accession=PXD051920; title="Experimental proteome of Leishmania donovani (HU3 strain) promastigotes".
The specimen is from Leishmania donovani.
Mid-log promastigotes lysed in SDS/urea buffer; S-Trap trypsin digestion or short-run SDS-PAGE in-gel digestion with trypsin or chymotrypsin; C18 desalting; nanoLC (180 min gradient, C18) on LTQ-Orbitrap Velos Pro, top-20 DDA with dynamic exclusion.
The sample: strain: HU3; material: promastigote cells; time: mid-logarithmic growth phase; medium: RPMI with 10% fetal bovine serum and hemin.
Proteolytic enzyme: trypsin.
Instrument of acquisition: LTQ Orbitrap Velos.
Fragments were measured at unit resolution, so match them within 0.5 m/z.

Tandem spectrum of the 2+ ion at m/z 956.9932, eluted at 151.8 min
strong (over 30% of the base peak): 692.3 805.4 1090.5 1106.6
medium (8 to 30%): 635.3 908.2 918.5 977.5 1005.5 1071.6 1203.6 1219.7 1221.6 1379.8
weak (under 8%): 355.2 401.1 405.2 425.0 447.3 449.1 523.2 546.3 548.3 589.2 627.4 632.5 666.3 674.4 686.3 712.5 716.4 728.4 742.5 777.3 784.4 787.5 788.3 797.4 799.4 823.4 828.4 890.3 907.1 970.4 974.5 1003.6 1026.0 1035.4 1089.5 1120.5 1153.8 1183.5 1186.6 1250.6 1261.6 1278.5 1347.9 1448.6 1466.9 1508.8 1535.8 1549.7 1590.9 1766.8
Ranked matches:
#1 LYQEC(cam)ITSILGSTSNVK [very strong, 99%]
PTMs: carbamidomethylation on C5 | Calculated monoisotopic mass: 1911.9612 Da | Backbone bonds with an ion: 12 of 16 | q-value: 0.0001 | Observed mass: 1911.972 Da
Annotated peaks:
405.2: b3
447.3: y4
548.3: y5
635.3: y6
666.3: a5
674.4: y7-H2O
692.3: y7
787.5: y8-H2O
805.4: y8
890.3: b7-H2O
908.2: b7
918.5: y9
977.5: b8-H2O
1005.5: y10
1089.5: y11-NH3
1090.5: b9-H2O
1106.6: y11
1203.6: b10-H2O
1219.7: y12
1221.6: b10
1261.6: b11-NH3
1278.5: b11
1379.8: y13
1448.6: b13-H2O
1466.9: b13
1508.8: y14
1535.8: b14-H2O
1766.8: b16